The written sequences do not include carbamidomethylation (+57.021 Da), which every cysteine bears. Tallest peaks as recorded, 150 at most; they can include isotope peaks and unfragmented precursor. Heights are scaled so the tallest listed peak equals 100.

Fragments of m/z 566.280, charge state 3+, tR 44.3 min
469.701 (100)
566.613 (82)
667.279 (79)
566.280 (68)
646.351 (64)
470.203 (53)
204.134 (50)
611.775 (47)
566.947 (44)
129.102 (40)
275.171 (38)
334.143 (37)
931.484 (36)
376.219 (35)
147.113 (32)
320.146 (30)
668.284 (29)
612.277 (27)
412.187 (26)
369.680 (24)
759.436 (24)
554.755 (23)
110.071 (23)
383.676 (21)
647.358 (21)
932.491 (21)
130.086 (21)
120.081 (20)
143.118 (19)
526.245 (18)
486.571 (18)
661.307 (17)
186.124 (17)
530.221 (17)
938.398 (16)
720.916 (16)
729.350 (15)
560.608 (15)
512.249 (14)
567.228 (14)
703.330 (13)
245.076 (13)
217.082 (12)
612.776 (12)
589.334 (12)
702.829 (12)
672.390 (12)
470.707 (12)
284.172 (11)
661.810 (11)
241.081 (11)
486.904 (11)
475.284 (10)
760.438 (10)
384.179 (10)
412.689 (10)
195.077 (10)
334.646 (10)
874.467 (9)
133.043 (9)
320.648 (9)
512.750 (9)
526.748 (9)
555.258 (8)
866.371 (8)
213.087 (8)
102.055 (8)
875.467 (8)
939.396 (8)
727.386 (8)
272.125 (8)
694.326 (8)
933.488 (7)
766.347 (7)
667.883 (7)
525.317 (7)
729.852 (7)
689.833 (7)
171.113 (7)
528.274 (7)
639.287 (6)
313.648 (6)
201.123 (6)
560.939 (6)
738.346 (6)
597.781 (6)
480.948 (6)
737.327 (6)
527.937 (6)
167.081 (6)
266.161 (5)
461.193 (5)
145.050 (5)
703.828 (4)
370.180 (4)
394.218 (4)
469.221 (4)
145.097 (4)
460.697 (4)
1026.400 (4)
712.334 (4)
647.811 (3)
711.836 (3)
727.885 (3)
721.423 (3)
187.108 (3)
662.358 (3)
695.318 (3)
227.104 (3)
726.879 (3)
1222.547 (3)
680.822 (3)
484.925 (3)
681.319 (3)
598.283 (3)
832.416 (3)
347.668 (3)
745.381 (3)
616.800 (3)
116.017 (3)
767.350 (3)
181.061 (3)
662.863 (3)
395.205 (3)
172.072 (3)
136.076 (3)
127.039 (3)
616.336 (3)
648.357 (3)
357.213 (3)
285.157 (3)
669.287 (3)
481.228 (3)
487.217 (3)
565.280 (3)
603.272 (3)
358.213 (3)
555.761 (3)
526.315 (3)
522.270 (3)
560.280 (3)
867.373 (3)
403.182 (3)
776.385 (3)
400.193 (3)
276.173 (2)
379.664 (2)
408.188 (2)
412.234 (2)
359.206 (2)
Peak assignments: [(469.701, "b8++"), (566.613, "parent+++ iso1"), (667.279, "b5+"), (566.280, "parent+++"), (646.351, "y7+"), (470.203, "b8++ iso1"), (204.134, "y2+"), (611.775, "b11++"), (566.947, "parent+++ iso2"), (129.102, "y1-H2O+"), (275.171, "y3+"), (334.143, "b5++"), (931.484, "y10+"), (376.219, "y4+"), (147.113, "y1+"), (668.284, "b5+ iso1"), (612.277, "b11++ iso1"), (412.187, "b7++"), (759.436, "y8+"), (554.755, "b10++"), (110.071, "immonium H"), (383.676, "b6++"), (647.358, "y7+ iso1"), (932.491, "y10+ iso1"), (130.086, "y1-NH3+"), (143.118, "LG-CO internal"), (526.245, "b9++"), (661.307, "b12++"), (186.124, "y2-H2O+"), (530.221, "b4+"), (938.398, "b8+"), (560.608, "parent-NH3+++"), (703.330, "b13-H2O++ iso1"), (245.076, "b2+"), (217.082, "a2+"), (612.776, "b11++ iso2"), (589.334, "y6+"), (702.829, "b13-H2O++"), (470.707, "b8++ iso2"), (661.810, "b12++ iso1"), (475.284, "y5+"), (760.438, "y8+ iso1"), (384.179, "b6++ iso1"), (412.689, "b7++ iso1"), (334.646, "b5++ iso1"), (874.467, "y9+"), (526.748, "b9++ iso1"), (555.258, "b10++ iso1"), (102.055, "immonium E"), (875.467, "y9+ iso1"), (939.396, "b8+ iso1"), (272.125, "VGD internal"), (933.488, "y10+ iso2"), (766.347, "b6+"), (171.113, "LG internal"), (528.274, "y15+++ iso1"), (639.287, "a5+"), (201.123, "VT internal"), (560.939, "parent-NH3+++ iso1"), (738.346, "b14-H2O++"), (527.937, "y15+++"), (461.193, "b8-NH3++"), (703.828, "b13-H2O++ iso2"), (460.697, "b8-H2O++"), (712.334, "b13++ iso1"), (711.836, "b13++"), (187.108, "y2-NH3+"), (662.358, "y13++"), (726.879, "y14++"), (1222.547, "b11+"), (484.925, "y14+++"), (767.350, "b6+ iso1"), (662.863, "y13++ iso1"), (172.072, "GN internal"), (648.357, "y7+ iso2"), (285.157, "LGN internal"), (669.287, "b5+ iso2"), (555.761, "b10++ iso2"), (560.280, "parent-H2O+++"), (403.182, "b7-H2O++"), (276.173, "y3+ iso1")]
Peptide matches:
1. DEERHVGDLGNVTAGK	99%
Mods: none; Chemical formula: C69H113N23O27; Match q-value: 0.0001; Precursor neutral mass: 1695.818 Da

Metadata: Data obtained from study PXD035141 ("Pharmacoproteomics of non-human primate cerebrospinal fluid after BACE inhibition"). Source organism: Macaca mulatta. Proteins were digested with trypsin. Instrument used: Q Exactive. Fragmentation used: HCD.